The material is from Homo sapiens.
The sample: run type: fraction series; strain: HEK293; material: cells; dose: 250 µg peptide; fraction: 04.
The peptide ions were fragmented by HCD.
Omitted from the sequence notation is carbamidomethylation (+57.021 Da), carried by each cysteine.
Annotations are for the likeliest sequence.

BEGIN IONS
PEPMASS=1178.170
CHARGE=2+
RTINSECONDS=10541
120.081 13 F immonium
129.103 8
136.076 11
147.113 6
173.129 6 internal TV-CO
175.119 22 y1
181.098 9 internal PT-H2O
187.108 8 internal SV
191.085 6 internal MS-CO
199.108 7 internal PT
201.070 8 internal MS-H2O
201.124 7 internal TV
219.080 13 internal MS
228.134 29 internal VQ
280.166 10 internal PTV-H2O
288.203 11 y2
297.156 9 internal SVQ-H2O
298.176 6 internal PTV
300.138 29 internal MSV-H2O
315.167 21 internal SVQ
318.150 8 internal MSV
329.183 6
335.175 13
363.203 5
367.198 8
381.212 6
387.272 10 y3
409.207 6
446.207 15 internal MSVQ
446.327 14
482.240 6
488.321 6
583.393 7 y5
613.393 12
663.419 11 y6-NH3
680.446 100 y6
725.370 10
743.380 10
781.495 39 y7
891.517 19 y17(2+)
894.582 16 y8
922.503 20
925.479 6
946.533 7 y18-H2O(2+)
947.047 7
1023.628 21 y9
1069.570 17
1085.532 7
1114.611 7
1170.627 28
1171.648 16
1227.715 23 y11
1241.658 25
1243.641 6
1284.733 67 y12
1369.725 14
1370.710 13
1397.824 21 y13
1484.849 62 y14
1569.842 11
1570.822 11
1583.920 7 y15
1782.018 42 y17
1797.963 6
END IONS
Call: KMSVQPTVSLGGFEITPPVVLR (probable)
PTMs: none
Molecular formula: C107H179N27O30S
Calculated mass: 2354.3032 Da
Matched intensity: 68%
From protein: Nucleophosmin (NPM1, P06748)
Residues: 80-101
Organism: Homo sapiens
Precursor neutral mass: 2354.325 Da
Stretches of unproven order: K1-Q5, P6-T7, G12-F13, P18-V19